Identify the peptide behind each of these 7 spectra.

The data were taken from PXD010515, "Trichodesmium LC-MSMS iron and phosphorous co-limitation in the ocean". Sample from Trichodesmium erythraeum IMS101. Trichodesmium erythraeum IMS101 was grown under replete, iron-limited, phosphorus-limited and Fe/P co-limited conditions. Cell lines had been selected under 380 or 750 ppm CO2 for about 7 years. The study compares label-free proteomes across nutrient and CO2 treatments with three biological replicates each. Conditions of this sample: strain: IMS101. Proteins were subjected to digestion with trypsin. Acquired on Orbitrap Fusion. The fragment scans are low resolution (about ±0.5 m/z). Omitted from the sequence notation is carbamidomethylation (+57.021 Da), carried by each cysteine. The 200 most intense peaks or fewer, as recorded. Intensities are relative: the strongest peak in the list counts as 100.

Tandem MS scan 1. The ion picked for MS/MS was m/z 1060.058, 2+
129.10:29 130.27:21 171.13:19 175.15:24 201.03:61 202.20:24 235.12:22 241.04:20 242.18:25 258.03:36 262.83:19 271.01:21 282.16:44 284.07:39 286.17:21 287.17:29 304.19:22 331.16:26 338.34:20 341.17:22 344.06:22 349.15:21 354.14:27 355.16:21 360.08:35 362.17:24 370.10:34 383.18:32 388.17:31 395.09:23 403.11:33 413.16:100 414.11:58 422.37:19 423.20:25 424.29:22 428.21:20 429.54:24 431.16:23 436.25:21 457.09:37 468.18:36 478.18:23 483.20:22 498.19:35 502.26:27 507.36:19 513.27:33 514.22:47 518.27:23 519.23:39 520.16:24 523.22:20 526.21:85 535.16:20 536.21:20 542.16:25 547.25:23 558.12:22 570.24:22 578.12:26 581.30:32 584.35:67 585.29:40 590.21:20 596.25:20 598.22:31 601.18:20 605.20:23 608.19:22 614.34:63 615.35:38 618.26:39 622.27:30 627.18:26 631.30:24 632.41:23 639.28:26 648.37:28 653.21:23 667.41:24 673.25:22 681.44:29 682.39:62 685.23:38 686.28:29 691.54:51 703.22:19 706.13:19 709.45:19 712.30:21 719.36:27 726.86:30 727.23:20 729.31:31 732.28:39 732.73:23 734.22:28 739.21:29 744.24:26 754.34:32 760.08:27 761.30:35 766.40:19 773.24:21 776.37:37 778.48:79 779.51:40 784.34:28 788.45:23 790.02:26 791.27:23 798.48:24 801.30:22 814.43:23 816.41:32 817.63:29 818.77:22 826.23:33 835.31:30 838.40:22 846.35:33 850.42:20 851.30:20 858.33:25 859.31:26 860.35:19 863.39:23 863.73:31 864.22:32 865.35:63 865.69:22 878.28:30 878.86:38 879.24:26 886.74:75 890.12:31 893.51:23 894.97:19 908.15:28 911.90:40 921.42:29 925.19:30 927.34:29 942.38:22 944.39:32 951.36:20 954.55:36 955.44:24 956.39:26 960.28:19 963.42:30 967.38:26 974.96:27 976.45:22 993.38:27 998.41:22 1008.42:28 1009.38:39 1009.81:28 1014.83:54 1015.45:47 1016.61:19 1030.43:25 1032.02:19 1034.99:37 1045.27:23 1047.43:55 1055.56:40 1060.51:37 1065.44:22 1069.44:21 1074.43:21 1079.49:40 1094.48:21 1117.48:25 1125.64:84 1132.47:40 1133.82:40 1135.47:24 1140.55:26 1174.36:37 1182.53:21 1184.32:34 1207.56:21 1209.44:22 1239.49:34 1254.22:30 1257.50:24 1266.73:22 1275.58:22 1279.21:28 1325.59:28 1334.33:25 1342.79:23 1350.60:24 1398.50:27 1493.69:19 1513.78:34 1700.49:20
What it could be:
1. (-17.03)-QTAEIIHSYLDSPPPVQIK, 99%
Share of listed intensity explained: 14%
Backbone bonds with an ion: 12 of 18
Peak identities: y1-H2O = 129.10, y2-H2O = 242.18, b3 = 284.07, y3 = 388.17, b4-H2O = 395.09, b4 = 413.16, b5 = 526.21, y10++ = 547.25, y5 = 584.35, b6-NH3 = 622.27, b6 = 639.28, y6 = 681.44, b7 = 776.37, y7 = 778.48, y7 iso1 = 779.51, b8-NH3 = 846.35, b8 = 863.39, y8 = 865.35, b9-H2O = 1008.42

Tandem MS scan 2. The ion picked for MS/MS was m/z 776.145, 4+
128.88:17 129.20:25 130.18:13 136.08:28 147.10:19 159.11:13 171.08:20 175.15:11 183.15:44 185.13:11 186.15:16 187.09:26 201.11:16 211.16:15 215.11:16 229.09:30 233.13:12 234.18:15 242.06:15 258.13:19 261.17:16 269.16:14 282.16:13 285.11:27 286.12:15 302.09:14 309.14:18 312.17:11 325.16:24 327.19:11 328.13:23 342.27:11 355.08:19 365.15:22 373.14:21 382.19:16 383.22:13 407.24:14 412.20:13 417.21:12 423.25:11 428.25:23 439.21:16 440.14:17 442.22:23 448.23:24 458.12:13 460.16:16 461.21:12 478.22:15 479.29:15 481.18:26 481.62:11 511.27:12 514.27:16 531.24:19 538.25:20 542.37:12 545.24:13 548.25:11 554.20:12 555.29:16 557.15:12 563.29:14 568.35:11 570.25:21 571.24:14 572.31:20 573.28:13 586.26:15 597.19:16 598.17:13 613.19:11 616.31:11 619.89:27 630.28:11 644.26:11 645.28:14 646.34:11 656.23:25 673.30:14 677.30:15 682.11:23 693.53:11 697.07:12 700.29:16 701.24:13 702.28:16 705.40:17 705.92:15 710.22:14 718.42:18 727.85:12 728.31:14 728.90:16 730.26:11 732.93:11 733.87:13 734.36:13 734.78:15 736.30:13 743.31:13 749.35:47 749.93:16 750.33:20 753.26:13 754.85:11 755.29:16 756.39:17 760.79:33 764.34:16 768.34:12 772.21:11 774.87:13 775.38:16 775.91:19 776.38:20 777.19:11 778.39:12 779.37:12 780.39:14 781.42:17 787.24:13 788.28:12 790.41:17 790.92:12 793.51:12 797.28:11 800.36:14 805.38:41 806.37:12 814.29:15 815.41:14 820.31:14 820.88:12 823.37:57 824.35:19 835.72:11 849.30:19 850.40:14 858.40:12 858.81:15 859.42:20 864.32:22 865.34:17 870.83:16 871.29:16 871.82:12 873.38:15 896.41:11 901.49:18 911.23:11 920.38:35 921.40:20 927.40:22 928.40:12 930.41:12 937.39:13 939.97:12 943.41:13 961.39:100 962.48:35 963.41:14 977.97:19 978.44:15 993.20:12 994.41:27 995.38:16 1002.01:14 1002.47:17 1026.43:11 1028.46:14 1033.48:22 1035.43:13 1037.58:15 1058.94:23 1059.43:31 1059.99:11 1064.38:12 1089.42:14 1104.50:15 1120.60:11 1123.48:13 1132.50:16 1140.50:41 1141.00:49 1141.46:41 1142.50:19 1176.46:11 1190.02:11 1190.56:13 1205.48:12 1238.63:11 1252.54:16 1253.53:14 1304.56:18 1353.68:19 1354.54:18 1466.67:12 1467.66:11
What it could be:
1. LGNPINNVYNNTAHLITYKPDGEDTLSK, 99%
Share of listed intensity explained: 20%
Backbone bonds with an ion: 19 of 27
Peak identities: imm Y = 136.08, y1 = 147.10, b2 = 171.08, y2 = 234.18, b3 = 285.11, b4 = 382.19, y4 = 448.23, y5 = 563.29, y7 = 749.35, y20+++ = 760.79, y14++ = 790.41, b8-NH3 = 805.38, b8-NH3 iso1 = 806.37, y8 = 864.32, y9 = 961.39, y9 iso1 = 962.48, y18++ = 1002.01, y19++ = 1059.43, y10 = 1089.42, y20++ = 1141.00, y21++ = 1190.02, y11 = 1252.54, y11 iso1 = 1253.53, y12 = 1353.68, y12 iso1 = 1354.54, y13 = 1466.67, y13 iso1 = 1467.66

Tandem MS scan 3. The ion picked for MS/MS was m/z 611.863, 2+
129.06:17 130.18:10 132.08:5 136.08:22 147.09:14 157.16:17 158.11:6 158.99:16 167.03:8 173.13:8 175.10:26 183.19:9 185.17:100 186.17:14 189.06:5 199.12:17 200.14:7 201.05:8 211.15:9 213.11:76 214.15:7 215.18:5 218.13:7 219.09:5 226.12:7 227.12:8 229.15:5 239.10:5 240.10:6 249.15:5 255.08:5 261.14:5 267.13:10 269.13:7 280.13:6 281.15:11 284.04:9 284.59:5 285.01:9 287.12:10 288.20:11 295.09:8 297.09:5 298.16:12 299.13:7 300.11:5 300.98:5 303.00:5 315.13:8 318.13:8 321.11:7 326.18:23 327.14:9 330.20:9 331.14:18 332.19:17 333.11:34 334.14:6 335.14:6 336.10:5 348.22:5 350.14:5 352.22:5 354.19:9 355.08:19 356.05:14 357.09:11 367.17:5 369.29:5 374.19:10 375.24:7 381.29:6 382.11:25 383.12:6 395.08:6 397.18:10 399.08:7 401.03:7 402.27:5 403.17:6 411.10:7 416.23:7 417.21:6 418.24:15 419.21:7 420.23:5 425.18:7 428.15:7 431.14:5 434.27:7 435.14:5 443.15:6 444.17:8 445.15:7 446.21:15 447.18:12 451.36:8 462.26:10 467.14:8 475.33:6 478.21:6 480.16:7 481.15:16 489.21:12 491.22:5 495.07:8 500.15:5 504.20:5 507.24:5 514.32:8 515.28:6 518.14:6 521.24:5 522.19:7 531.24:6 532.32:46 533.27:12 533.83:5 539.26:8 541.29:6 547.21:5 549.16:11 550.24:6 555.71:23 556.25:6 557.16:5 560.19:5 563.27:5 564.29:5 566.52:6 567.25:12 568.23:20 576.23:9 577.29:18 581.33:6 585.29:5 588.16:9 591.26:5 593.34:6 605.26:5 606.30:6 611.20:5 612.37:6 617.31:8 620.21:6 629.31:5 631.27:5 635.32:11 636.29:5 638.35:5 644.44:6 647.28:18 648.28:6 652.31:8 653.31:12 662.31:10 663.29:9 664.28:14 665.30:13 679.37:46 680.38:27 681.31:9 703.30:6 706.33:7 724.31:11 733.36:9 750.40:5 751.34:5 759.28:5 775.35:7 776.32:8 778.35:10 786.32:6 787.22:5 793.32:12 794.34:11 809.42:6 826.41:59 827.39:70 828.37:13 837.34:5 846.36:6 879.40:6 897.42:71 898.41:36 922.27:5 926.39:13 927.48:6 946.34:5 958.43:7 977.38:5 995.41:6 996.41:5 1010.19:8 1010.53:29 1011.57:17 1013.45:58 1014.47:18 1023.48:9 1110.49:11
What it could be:
1. VLIAFFGGSIAK, 99%
Share of listed intensity explained: 29%
Backbone bonds with an ion: 10 of 11
Peak identities: y1-H2O = 129.06, y1 = 147.09, a2 = 185.17, y2-NH3 = 201.05, b2 = 213.11, y2 = 218.13, a3 = 298.16, b3 = 326.18, y3 = 331.14, a4 = 369.29, b4 = 397.18, y4 = 418.24, y5 = 475.33, y6 = 532.32, y6 iso1 = 533.27, y7-NH3 = 662.31, y7 = 679.37, y8-NH3 = 809.42, y8 = 826.41, y9-H2O = 879.40, y9 = 897.42, y9 iso1 = 898.41, y10 = 1010.53, y10 iso1 = 1011.57

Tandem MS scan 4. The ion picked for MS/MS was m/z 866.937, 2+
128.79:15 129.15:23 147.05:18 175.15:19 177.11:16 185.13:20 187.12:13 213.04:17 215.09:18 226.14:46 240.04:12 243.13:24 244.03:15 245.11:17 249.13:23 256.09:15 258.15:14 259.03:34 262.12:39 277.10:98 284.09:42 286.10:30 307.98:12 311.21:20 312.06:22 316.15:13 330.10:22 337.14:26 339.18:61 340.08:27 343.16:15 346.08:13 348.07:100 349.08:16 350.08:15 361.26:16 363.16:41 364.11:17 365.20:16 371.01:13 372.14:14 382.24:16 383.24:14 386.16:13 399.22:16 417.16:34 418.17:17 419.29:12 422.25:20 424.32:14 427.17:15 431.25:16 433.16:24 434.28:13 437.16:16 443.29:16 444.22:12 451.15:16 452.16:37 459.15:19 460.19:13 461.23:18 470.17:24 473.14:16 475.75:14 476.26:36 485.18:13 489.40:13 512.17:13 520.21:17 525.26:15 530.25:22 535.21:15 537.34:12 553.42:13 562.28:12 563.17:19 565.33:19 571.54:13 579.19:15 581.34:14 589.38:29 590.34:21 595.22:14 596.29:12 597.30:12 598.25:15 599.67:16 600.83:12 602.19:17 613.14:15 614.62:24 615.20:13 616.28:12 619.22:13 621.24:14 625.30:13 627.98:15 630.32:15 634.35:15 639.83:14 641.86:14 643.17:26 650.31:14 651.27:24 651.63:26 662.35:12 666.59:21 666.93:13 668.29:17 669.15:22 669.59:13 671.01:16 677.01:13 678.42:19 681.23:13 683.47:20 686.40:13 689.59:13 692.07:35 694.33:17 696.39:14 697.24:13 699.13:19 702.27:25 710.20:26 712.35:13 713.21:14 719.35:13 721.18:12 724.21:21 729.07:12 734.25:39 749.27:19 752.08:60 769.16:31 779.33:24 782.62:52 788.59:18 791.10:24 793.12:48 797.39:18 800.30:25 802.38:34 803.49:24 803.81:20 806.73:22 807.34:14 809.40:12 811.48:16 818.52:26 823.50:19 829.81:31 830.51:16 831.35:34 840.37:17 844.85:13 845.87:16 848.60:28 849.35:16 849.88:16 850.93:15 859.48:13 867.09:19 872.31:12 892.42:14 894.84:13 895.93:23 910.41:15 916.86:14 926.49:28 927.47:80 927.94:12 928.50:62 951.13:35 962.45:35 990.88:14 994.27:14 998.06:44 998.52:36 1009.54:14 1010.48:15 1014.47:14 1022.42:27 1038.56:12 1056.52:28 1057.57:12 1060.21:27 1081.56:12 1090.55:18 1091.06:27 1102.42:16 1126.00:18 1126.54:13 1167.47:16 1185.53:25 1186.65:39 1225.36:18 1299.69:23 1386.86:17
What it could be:
1. M(+15.99)EASLEEPQILITDK, 99%
Share of listed intensity explained: 16%
Backbone bonds with an ion: 11 of 14
Peak identities: y1 = 147.05, y2-NH3 = 245.11, a2 = 249.13, b2-H2O = 259.03, y2 = 262.12, b2 = 277.10, b3-H2O = 330.10, b3 = 348.07, y3 = 363.16, b4-H2O = 417.16, y4 = 476.26, a5 = 520.21, b5-H2O = 530.25, y5 = 589.38, y7 = 830.51, y8 = 927.47, y9 = 1056.52, y9 iso1 = 1057.57, y10 = 1185.53

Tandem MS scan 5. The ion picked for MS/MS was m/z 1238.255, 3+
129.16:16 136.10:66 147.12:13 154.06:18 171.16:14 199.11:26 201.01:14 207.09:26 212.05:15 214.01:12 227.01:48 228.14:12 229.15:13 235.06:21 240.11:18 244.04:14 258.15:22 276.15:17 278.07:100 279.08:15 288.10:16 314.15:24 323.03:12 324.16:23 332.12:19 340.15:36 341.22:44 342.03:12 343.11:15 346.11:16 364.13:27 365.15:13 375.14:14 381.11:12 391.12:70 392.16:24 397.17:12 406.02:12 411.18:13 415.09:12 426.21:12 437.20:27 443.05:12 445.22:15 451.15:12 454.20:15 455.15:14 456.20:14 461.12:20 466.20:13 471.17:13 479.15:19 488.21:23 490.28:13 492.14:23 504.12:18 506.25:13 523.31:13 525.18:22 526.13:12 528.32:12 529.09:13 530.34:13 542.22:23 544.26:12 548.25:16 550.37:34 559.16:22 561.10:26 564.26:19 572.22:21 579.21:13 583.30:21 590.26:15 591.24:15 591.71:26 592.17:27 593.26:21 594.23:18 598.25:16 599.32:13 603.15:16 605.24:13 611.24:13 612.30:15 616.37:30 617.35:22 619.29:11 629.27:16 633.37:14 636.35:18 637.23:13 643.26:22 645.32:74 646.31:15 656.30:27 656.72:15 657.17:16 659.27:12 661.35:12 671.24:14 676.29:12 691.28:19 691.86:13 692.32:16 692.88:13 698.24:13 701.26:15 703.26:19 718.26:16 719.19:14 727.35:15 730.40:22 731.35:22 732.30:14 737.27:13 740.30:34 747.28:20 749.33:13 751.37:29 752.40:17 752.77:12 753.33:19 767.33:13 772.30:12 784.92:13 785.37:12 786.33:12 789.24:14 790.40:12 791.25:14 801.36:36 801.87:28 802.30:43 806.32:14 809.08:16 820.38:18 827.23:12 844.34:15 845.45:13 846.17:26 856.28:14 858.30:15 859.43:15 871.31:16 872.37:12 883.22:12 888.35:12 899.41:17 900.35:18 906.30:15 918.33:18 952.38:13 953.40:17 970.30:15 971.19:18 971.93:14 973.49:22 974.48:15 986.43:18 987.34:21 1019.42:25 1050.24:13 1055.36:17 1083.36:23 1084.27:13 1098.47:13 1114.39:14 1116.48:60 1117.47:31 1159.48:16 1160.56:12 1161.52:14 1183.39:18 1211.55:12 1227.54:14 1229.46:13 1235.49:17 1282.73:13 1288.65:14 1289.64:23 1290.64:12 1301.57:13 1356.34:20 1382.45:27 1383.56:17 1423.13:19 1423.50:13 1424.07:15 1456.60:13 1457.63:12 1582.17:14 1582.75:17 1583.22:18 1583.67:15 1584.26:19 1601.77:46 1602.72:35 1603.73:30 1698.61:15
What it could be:
1. YAEQTM(+15.99)DDIVEAYINPELPSEEWELDKLVEK, 99%
Share of listed intensity explained: 17%
Backbone bonds with an ion: 15 of 30
Peak identities: imm Y = 136.10, y1 = 147.12, a2 = 207.09, b2 = 235.06, y2-H2O = 258.15, y2 = 276.15, b3-H2O = 346.11, b3 = 364.13, y3 = 375.14, y4 = 488.21, b4 = 492.14, y5 = 616.37, y10++ = 645.32, b6 = 740.30, y13++ or y20+++ = 801.36, b8 = 970.30, y16++ = 971.19, y8 = 973.49, y8 iso1 = 974.48, b9 = 1083.36, b9 iso1 = 1084.27, y10 = 1288.65, y13 = 1601.77, y13 iso1 = 1602.72

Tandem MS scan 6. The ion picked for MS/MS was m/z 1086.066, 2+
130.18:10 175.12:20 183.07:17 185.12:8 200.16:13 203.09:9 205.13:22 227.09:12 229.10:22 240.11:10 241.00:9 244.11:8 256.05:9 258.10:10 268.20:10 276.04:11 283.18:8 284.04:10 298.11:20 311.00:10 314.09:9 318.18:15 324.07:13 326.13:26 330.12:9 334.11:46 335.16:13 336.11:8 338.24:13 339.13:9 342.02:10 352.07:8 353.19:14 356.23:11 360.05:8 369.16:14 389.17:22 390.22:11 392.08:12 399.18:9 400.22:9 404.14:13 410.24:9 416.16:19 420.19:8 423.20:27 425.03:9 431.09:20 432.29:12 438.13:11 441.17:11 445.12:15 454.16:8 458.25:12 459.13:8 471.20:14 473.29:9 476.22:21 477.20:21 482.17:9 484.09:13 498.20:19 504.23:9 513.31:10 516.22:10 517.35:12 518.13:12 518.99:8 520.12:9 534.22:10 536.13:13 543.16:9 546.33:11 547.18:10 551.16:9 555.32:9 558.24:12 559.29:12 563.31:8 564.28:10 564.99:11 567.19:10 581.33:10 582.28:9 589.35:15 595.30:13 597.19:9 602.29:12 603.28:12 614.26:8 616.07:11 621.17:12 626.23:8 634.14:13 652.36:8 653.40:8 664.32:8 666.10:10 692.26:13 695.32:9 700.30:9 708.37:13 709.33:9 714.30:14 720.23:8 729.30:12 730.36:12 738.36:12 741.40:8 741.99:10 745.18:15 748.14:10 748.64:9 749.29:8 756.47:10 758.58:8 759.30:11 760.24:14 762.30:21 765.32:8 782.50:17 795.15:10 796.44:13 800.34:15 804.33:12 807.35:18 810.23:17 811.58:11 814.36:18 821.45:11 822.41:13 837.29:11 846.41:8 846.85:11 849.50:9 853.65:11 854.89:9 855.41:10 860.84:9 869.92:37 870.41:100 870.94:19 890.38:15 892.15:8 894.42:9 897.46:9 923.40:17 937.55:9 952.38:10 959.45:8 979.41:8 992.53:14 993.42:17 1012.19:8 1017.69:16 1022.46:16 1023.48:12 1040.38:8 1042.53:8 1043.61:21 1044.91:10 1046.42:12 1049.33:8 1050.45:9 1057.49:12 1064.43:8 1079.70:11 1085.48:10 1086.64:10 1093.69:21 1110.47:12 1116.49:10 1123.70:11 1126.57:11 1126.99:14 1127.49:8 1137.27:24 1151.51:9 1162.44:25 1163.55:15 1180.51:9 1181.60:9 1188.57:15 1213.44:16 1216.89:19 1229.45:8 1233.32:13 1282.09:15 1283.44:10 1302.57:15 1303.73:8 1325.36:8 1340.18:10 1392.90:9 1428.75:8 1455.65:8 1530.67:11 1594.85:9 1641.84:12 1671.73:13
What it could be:
1. FGEVPPEVQTQIEQLSLEK, 90%
Share of listed intensity explained: 13%
Backbone bonds with an ion: 13 of 18
Peak identities: b2 = 205.13, y2 = 276.04, b3 = 334.11, y3 = 389.17, y4 = 476.22, y5 = 589.35, b7-H2O = 738.36, b7 = 756.47, b8-H2O = 837.29, y7 = 846.41, b8 = 855.41, y15++ = 870.41, y8 = 959.45, y10 = 1188.57, y14 = 1641.84

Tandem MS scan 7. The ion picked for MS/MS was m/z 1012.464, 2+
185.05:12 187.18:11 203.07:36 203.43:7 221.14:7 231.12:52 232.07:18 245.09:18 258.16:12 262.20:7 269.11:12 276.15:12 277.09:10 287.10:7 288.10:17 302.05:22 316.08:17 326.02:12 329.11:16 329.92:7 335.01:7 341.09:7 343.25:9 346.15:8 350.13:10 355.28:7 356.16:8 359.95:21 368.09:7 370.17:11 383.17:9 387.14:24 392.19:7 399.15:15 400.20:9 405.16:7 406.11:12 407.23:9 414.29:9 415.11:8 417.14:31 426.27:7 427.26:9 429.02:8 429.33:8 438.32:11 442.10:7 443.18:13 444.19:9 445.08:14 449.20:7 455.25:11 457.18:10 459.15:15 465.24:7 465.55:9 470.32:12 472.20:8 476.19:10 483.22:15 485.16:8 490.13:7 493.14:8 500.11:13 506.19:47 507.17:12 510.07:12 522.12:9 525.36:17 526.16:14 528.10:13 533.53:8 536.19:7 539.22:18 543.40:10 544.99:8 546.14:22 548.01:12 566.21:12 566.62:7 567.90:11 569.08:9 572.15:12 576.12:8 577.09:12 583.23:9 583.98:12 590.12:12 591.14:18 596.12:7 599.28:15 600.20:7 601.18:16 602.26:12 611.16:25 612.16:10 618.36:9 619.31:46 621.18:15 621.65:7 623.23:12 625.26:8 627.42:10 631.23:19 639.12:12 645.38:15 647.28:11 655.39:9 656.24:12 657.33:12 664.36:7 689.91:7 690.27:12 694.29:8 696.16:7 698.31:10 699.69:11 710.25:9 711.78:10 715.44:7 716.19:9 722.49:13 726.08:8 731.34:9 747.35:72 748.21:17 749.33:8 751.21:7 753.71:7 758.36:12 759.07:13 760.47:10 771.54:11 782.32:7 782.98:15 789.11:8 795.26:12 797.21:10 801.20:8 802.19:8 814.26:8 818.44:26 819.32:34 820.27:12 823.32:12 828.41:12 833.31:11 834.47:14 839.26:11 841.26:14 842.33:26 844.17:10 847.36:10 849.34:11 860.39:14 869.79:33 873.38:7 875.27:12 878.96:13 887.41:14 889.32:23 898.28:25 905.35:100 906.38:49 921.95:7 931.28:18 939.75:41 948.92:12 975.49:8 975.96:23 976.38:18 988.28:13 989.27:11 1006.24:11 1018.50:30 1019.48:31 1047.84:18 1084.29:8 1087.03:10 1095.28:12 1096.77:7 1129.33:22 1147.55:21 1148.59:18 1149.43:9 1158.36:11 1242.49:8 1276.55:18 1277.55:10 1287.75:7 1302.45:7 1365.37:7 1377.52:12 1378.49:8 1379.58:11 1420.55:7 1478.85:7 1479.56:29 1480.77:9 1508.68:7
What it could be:
1. TEADETTEEISAGALTEEK, 99%
Share of listed intensity explained: 26%
Backbone bonds with an ion: 16 of 18
Peak identities: a2 = 203.07, b2 = 231.12, y2 = 276.15, b3 = 302.05, y3-H2O = 387.14, b4-H2O = 399.15, y3 = 405.16, b4 = 417.14, y4 = 506.19, y4 iso1 = 507.17, b5-H2O = 528.10, b5 = 546.14, y5 = 619.31, b6 = 647.28, y6 = 690.27, y7 = 747.35, y8 = 818.44, a8 = 849.34, y9-H2O = 887.41, y9 = 905.35, y9 iso1 = 906.38, y10 = 1018.50, y11 = 1147.55, y11 iso1 = 1148.59, y12 = 1276.55